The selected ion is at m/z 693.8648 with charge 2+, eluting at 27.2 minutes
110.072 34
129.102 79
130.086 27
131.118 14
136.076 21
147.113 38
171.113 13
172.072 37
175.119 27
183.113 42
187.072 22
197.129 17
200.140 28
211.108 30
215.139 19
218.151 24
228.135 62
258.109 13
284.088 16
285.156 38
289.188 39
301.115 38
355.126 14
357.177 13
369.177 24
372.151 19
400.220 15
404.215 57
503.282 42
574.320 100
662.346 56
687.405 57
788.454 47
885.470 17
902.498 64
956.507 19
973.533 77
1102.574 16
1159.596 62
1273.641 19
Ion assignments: 147.113 is y1 +K, 218.151 is y2 +A, 289.188 is y3 +A, 404.215 is y4 +D, 503.282 is y5 +V, 574.320 is y6 +A, 687.405 is y7 +I, 788.454 is y8 +T, 902.498 is y9 +N, 973.533 is y10 +A, 1102.574 is y11 +E, 1159.596 is y12 +G, 1273.641 is y13 +N, 228.135 is b2 +IN, 285.156 is b3 +G, 129.102 is y1-H2O, 130.086 is y1-NH3, 885.470 is y9-NH3, 956.507 is y10-NH3, 211.108 is b2-NH3, 200.140 is a2, 171.113 is int(AV), 172.072 is int(NG), 187.072 is int(GE), 197.129 is int(TI-H2O), 215.139 is int(TI), 258.109 is int(GEA), 301.115 is int(NGE), 357.177 is int(AVDA), 372.151 is int(NGEA), 400.220 is int(ANTI)
Likeliest peptide: INGEANTIAVDAAK (99%)
Modifications: none; Molecular formula: C58H99N17O22; Precursor mass error: -0.0 ppm; Explained intensity: 82%

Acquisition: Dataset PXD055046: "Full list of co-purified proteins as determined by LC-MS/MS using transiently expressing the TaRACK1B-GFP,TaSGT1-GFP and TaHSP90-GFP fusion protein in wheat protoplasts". The sample was taken from Triticum aestivum. Sample conditions: material: protoplasts; genotype: transient expression of TaSGT1-GFP; treatment: bait TaSGT1-GFP; time: 16 h after transfection; extract: immunoprecipitation eluate. Peptides were produced with trypsin as the protease. Dissociation method: HCD.